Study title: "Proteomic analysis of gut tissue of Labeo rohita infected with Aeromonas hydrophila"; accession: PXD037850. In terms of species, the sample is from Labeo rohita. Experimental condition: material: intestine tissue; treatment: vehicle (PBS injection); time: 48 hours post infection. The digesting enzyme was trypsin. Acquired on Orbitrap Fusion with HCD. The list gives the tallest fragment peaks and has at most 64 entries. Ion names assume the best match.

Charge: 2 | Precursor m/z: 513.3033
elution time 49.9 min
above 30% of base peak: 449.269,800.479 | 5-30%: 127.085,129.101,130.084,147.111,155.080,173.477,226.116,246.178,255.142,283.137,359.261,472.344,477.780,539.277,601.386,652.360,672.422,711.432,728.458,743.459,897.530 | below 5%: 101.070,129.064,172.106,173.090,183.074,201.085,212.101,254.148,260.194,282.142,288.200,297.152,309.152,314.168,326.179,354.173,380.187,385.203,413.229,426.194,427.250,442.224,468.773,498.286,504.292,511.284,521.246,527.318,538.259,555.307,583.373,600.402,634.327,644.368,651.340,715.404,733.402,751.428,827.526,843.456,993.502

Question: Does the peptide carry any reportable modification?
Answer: No, none.

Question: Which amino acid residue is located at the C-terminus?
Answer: Lysine (K)

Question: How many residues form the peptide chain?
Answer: Residues: 11.

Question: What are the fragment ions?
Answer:
  147.111 y1 +K
  246.178 y2 +V
  359.261 y3 +I
  472.344 y4 +L
  601.386 y5 +E
  672.422 y6 +A
  743.459 y7 +A
  800.479 y8 +G
  897.530 y9 +P
  449.269 y9^2+
  477.780 y10^2+ +G
  129.064 b2 +AG
  226.116 b3 +P
  283.137 b4 +G
  354.173 b5 +A
  129.101 y1-H2O
  130.084 y1-NH3
  583.373 y5-H2O
  468.773 y10-H2O^2+
  101.070 a2
  255.142 a4
  326.179 a5
  504.292 parent-H2O^2+
  127.085 int. GP-CO
  155.080 int. GP
  173.090 int. AE-CO
  183.074 int. AE-H2O
  201.085 int. AE
  212.101 int. GPG
  297.152 int. PGAA
  314.168 int. AEL
  385.203 int. AAEL
  426.194 int. PGAAE
  427.250 int. AELI
  539.277 int. PGAAEL

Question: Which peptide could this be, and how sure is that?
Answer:
#1 AGPGAAELIVK: secure

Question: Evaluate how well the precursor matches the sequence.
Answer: The mass error is +0.3 ppm, as the calculated m/z is 513.3031.

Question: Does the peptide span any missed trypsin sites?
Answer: It has none.

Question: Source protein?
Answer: Histone H1 (H4Q32_000860, A0ABQ8MIJ2), residues 27 to 37 (shared; other genes: 2).